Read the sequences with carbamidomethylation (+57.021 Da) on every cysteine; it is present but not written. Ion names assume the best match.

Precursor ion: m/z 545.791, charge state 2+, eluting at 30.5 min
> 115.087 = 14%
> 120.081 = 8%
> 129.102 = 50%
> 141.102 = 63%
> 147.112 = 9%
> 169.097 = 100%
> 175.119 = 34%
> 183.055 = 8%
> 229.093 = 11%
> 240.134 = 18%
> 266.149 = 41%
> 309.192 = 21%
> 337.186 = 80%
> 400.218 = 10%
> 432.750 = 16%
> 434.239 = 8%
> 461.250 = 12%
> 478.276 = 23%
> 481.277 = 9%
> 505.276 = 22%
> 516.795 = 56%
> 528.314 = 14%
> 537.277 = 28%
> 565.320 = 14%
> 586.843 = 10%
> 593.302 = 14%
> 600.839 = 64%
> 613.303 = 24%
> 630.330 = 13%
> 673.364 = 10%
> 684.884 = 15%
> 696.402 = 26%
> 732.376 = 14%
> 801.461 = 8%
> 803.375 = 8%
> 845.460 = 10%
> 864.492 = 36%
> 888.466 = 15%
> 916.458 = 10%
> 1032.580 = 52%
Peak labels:
y1 +R	175.119
y3 +W[+3.9949]L	478.276
y4 +D	593.302
b2 +NN	229.093
b5 +LRD	613.303
b6 +W[+3.9949]	803.375
b7 +L	916.458
y3-NH3	461.250
y5-NH3	732.376
y6-NH3	845.460
a7	888.466
precursor-NH3(2+)	537.277
Candidates, best first:
- NNLRDW[+3.9949]LR, probability 90%
Calculated monoisotopic mass: 1089.5679 Da; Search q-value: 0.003; Measured neutral mass: 1089.567 Da; Order not shown by the fragments: L3-R4

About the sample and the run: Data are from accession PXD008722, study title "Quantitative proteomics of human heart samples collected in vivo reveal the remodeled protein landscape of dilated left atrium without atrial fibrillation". The specimen is from Homo sapiens. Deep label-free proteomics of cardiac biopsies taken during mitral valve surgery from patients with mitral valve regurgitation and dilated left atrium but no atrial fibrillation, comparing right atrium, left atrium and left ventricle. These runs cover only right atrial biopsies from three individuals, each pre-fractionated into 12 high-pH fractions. Digestion enzyme: trypsin. MS/MS on Q Exactive, fragmentation by HCD.